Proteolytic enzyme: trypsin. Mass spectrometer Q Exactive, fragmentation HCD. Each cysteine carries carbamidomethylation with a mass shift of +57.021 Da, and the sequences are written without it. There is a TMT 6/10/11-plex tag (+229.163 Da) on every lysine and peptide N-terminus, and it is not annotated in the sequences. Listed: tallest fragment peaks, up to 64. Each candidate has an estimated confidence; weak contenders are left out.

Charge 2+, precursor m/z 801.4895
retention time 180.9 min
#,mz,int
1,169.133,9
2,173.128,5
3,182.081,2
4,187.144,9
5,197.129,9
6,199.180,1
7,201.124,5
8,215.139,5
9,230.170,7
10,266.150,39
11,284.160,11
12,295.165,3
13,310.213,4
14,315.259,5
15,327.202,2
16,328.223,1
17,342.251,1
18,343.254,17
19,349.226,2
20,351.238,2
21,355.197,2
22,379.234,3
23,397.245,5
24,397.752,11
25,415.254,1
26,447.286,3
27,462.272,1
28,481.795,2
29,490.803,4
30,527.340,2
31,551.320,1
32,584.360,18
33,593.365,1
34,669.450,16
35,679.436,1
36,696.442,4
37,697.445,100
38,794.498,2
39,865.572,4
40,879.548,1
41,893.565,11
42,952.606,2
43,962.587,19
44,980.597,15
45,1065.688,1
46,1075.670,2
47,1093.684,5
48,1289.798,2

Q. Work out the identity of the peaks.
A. 169.133 is internal-PV-CO; 173.128 is internal-SL-CO; 182.081 is y(1); 187.144 is internal-LT-CO; 197.129 is internal-PV; 201.124 is internal-SL; 215.139 is internal-LT; 230.170 is cleaved tag; 266.150 is internal-PVS-H2O; 284.160 is internal-PVS; 295.165 is y(2); 310.213 is internal-LPV; 315.259 is a(1); 328.223 is internal-LLT; 343.254 is b(1); 355.197 is internal-PSGL; 397.245 is internal-LPVS; 415.254 is internal-SLLT; 527.340 is b(3); 551.320 is internal-PSGLPV; 584.360 is b(4); 669.450 is a(5); 679.436 is b(5)-H2O; 697.445 is b(5); 794.498 is b(6); 865.572 is a(7); 893.565 is b(7); 952.606 is a(8); 962.587 is b(8)-H2O; 980.597 is b(8); 1065.688 is a(9); 1075.670 is b(9)-H2O; 1093.684 is b(9); 1289.798 is b(11)-H2O

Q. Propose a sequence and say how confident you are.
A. LPSGLPVSLLTLY 99%

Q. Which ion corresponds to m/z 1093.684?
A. That's b(9) at m/z 1093.684, in other words the first 9 residues (LPSGLPVSL), charge 1+.

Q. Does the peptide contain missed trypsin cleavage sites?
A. No, none.

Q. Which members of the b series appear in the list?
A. b1, b3, b4, b5, b6, b7, b8 and b9.